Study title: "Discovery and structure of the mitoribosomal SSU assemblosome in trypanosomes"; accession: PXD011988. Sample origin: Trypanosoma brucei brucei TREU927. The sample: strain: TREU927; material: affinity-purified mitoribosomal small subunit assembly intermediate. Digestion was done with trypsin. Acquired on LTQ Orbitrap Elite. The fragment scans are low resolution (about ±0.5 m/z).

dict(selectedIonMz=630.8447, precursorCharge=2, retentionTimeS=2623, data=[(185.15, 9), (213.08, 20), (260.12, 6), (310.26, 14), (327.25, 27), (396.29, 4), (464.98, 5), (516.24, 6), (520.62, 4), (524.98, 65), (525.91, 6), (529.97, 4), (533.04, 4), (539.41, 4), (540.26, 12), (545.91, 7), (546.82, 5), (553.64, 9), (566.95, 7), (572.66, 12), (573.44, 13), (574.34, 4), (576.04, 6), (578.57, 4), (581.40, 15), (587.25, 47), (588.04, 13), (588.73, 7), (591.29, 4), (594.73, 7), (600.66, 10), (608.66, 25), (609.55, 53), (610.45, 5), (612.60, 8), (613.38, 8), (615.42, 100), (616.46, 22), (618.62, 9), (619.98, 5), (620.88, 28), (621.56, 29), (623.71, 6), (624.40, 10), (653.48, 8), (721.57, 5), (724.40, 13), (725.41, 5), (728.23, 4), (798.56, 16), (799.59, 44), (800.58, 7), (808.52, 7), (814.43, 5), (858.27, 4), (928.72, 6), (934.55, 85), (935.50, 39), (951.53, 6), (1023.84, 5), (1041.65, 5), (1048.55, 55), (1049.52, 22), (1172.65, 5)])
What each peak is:
185.15,a2
213.08,b2
310.26,y2 or b3-NH3
327.25,b3
396.29,a4
524.98,y9++
540.26,y4
581.40,y10++
653.48,y5
721.57,b7
724.40,y6
725.41,y6 isotope
808.52,a8
934.55,y8
935.50,y8 isotope
951.53,b9
1048.55,y9
1049.52,y9 isotope
Ranked matches:
- VLNPLAIDDYK: 99%
PTMs: none | Mass error: -1.0 ppm | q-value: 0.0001 | Protein: Uncharacterized protein (Tb07.13M20.420, Q57YA9) | Residues: 276-286 | Protein's organism: Trypanosoma brucei | Precursor neutral mass: 1259.675 Da | Order taken from the database: P4-L5, Y10-K11